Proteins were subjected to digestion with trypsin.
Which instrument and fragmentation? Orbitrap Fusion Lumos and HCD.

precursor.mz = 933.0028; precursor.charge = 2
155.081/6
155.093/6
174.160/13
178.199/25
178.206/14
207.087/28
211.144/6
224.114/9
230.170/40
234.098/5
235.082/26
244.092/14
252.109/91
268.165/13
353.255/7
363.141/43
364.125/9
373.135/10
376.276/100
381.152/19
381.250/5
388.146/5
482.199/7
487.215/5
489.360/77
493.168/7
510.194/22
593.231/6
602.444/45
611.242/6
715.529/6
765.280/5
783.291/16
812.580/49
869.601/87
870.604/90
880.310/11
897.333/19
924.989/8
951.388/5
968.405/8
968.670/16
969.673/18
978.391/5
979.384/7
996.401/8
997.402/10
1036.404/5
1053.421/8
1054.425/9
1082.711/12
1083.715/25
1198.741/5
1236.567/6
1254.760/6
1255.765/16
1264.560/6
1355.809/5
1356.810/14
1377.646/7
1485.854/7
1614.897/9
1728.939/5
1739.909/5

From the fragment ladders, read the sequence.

With a charge of 2+, the precursor at m/z 933.0028 amounts to 1863.991 Da as a neutral molecule.

The y series is read from the C-terminus and starts from water plus a proton (19.018):
y1 376.276: +357.258 = K(+229.16)
y2 489.360: +113.084 = L/I
y3 602.444: +113.084 = L/I
y4 715.529: +113.085 = L/I
y5 812.580: +97.051 = P
y6 869.601: +57.021 = G
y7 968.670: +99.069 = V
y8 1082.711: +114.041 = N
y10 1254.760: +172.049 = a gap that could be D + G
y11 1355.809: +101.049 = T
Gap from the last y ion to MH+: 509.19 = a gap, not read here

b series, reading in from the N-terminus, initial value a proton (1.007):
b2 252.109: +251.102 = a gap that could be H + N
b3 381.152: +129.043 = E
b4 510.194: +129.042 = E
b5 611.242: +101.048 = T
b7 783.291: +172.049 = a gap that could be D + G
b8 897.333: +114.042 = N
b9 996.401: +99.068 = V
b10 1053.421: +57.020 = G

What the steps support is [251.102 Da]EET[172.049 Da]NVGPLLLK[+229.1629]; they leave the rest open. I and L are not distinguished.

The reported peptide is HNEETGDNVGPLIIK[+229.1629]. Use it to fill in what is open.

251.102 Da is HN, whose residues add up to 251.102.
172.049 Da is GD, whose residues add up to 172.048.
The peptide's calculated mass is 1863.989 Da.

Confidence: 0.99
Peak labels:
- 376.276: y1
- 489.360: y2
- 602.444: y3
- 715.529: y4
- 812.580: y5
- 869.601: y6
- 968.670: y7
- 1082.711: y8
- 1254.760: y10
- 1355.809: y11
- 252.109: b2
- 381.152: b3
- 510.194: b4
- 611.242: b5
- 783.291: b7
- 897.333: b8
- 996.401: b9
- 1053.421: b10
- 234.098: b2-H2O
- 235.082: b2-NH3
- 363.141: b3-H2O
- 364.125: b3-NH3
- 493.168: b4-NH3
- 593.231: b5-H2O
- 765.280: b7-H2O
- 880.310: b8-NH3
- 978.391: b9-H2O
- 979.384: b9-NH3
- 1036.404: b10-NH3
- 224.114: a2
- 482.199: a4
- 968.405: a9
- 155.081: int. GP
- 211.144: int. PL
- 244.092: int. NE
- 268.165: int. GPL
- 373.135: int. NEE
- 381.250: int. GPLI
- 388.146: int. TGDN
- 230.170: tag ion
- 870.604: y6 M+1
- 969.673: y7 M+1
- 1054.425: b10 M+1